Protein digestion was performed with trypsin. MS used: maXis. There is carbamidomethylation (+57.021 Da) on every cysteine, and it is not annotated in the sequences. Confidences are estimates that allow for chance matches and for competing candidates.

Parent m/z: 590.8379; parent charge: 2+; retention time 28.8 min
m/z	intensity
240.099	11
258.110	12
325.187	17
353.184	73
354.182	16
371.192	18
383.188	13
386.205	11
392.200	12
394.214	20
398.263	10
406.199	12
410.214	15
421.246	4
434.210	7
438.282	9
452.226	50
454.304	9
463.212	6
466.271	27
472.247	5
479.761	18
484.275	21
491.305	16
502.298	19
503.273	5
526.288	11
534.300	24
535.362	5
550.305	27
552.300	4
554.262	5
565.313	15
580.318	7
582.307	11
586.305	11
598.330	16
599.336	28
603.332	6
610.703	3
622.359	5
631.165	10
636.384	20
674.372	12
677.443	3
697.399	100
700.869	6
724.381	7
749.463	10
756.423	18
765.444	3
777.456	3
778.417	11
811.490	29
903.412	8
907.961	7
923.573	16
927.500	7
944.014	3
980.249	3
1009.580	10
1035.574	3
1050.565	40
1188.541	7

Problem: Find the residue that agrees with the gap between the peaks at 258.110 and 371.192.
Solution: gap=113.082; residue=leucine or isoleucine (L/I); residue mass=113.084

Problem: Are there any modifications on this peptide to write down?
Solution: No.

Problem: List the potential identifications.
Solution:
#1 EQLLVGGSHLK, 99%

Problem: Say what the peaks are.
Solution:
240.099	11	b2-H2O
258.110	12	b2
325.187	17	?
353.184	73	b3-H2O
354.182	16	?
371.192	18	b3
383.188	13	?
386.205	11	?
392.200	12	?
394.214	20	?
398.263	10	?
406.199	12	?
410.214	15	?
421.246	4	?
434.210	7	?
438.282	9	?
452.226	50	?
454.304	9	internal-QLLV
463.212	6	?
466.271	27	b4-H2O
472.247	5	?
479.761	18	?
484.275	21	b4
491.305	16	?
502.298	19	?
503.273	5	?
526.288	11	?
534.300	24	?
535.362	5	?
550.305	27	?
552.300	4	?
554.262	5	?
565.313	15	?
580.318	7	y6-H2O
582.307	11	?
586.305	11	?
598.330	16	y6
599.336	28	?
603.332	6	?
610.703	3	?
622.359	5	b6-H2O
631.165	10	?
636.384	20	?
674.372	12	?
677.443	3	?
697.399	100	b7
700.869	6	?
724.381	7	?
749.463	10	?
756.423	18	?
765.444	3	?
777.456	3	?
778.417	11	?
811.490	29	?
903.412	8	?
907.961	7	?
923.573	16	y9
927.500	7	?
944.014	3	?
980.249	3	?
1009.580	10	?
1035.574	3	?
1050.565	40	?
1188.541	7	?

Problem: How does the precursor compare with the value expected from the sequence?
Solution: The mass error is +0.1 ppm, as the calculated m/z is 590.8379.

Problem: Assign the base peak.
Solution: m/z 697.399 is identified as b7, representing the first 7 residues (EQLLVGG), charge 1+.